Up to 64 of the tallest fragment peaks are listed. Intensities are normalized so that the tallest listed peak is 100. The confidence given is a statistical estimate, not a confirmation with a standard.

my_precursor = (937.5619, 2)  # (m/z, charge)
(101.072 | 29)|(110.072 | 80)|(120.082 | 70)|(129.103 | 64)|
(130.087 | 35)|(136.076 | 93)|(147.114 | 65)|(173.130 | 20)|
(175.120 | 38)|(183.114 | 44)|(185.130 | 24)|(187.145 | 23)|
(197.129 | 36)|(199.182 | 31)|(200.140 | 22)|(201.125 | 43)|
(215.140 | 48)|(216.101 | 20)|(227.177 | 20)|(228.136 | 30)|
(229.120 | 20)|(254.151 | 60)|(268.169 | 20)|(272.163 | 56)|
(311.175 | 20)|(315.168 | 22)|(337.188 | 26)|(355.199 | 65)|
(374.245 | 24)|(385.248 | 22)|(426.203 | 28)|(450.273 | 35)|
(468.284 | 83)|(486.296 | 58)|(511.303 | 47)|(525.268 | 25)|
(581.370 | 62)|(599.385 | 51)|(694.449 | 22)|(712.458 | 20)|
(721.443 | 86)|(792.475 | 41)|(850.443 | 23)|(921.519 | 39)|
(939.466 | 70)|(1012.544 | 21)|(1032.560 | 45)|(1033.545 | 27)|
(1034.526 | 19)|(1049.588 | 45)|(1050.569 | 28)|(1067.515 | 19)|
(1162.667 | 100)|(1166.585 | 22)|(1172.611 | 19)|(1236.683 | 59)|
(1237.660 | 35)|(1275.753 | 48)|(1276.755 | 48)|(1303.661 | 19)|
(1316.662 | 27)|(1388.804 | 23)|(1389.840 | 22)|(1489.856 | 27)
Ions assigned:
y(10) 1162.667
y(6) 721.443
b(5)-H2O 468.284
Imm-H 110.072
y(1) 147.114
y(1)-H2O 129.103
b(6)-H2O 581.370
b(3)-H2O 254.151
b(5) 486.296
b(3) 272.163
b(6) 599.385
y(11) M+1 1276.755
int LT 215.140
y(11) 1275.753
y(4) 511.303
y(9) 1049.588
y(9)-NH3 1032.560
b(2)-H2O 183.114
b(2) 201.125
y(7) 792.475
y(8) 921.519
int LT-H2O 197.129
y(1)-NH3 130.087
int LL-CO 199.182
int NL 228.136
Imm-Q 101.072
int QEAP 426.203
int AL 185.130
y(3) 374.245
int LT-CO 187.145
b(7)-H2O 694.449
b(4) 385.248
int NL-CO 200.140
b(7) 712.458
int LL 227.177
a(2) 173.130
Putative peptide: ISALTLLIQEAPLHNLK
Reliability: confident, 99%
Modified residues: none | Error: +3.0 ppm | Matched intensity: 64% | Cleavages seen: 13 of 16 | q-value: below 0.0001 | Protein match: RNA-binding ribosome biosynthesis protein (MAK21, Q5ANI8) | Neutral mass: 1873.109 Da

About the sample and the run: The sample derives from Candida albicans. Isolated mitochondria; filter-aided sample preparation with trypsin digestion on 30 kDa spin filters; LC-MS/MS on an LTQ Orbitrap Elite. Sample details: material: isolated mitochondria; extract: FASP trypsin digest. Digested with trypsin. Fragment spectra were generated by HCD and measured on LTQ Orbitrap Elite.